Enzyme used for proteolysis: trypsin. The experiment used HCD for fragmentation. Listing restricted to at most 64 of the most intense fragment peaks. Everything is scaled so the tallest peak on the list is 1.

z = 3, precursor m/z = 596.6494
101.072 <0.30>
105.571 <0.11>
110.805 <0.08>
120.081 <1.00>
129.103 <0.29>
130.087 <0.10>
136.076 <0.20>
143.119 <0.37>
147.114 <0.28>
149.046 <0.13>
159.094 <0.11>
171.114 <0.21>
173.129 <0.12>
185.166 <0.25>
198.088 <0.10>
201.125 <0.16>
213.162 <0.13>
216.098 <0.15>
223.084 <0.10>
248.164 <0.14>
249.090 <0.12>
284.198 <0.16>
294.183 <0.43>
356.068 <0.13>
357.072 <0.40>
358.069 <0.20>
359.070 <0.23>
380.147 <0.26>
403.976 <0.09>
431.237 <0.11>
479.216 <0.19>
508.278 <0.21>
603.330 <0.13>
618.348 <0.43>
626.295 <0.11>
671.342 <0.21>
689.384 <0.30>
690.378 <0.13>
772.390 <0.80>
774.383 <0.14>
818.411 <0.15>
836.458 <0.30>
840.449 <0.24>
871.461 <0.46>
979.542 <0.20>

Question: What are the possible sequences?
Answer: GILM[Oxidation]TASQVVTYDVFK [firm]

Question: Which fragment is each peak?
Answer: {"imm. F": 120.081, "y6+": 772.390, "y7+": 871.461, "y2+": 294.183, "a2+": 143.119, "imm. Q": 101.072, "y1-H2O+": 129.103, "y1+": 147.114, "int(TYD)": 380.147, "y4+": 508.278, "y5+": 671.342, "b2+": 171.114, "imm. Y": 136.076, "int(VTYD)": 479.216, "int(VT)": 201.125, "b3+": 284.198, "b8+": 818.411, "int(SQ)": 216.098, "int(VT-CO)": 173.129, "int(M[Oxidation]T)": 249.090, "b4+": 431.237, "y1-NH3+": 130.087, "int(SQ-H2O)": 198.088}